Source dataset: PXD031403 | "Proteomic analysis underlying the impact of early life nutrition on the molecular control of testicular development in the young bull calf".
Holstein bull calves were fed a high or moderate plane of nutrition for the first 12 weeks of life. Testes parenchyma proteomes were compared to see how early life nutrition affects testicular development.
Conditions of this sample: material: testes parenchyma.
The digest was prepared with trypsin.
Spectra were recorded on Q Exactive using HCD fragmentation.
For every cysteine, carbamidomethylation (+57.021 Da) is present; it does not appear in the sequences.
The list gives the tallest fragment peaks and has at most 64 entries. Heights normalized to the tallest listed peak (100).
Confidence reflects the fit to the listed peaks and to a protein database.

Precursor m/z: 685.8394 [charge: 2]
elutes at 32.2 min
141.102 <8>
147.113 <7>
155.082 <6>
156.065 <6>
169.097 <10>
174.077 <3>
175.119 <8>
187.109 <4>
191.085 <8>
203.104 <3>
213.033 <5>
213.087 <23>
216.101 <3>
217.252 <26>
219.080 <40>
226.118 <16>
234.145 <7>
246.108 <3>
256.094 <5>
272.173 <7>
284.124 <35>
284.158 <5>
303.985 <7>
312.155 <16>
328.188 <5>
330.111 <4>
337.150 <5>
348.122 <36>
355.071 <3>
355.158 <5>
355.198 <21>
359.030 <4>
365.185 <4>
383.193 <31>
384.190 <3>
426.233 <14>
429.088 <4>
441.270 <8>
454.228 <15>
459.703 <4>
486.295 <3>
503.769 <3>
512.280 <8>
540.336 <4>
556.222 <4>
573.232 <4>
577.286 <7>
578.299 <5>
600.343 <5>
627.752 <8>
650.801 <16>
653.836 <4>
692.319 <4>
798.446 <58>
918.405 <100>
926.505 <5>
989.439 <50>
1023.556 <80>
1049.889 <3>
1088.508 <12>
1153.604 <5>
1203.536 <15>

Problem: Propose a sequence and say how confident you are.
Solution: M[Oxidation]AEPQPTGGTIPR
Match probability: 99%

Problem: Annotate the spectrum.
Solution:
| m/z | ion |
|---|---|
| 1023.56 | y_10 |
| 798.45 | y_8 |
| 219.08 | b_2 |
| 348.12 | b_3 |
| 175.12 | y_1 |
| 512.28 | y_10^2+ |
| 191.09 | a_2 |
| 272.17 | y_2 |
| 155.08 | b_2-CH4SO |
| 926.51 | y_9 |
| 337.15 | internal EPQ-H2O |
| 600.34 | y_6 |
| 355.16 | internal EPQ |
| 573.23 | b_5 |
| 653.84 | precursor-CH4SO^2+ |
| 330.11 | b_3-H2O |
| 384.19 | internal QPTG |
| 503.77 | y_10-NH3^2+ |
Probably mixed in: APDVAPEDVDESK [z=2] - y_1 147.11, b_2 169.10, y_2 234.15, b_3 284.12, b_4 383.19, b_5 454.23, y_5 577.29, y_8 918.41, y_9 989.44, y_10 1088.51, y_11 1203.54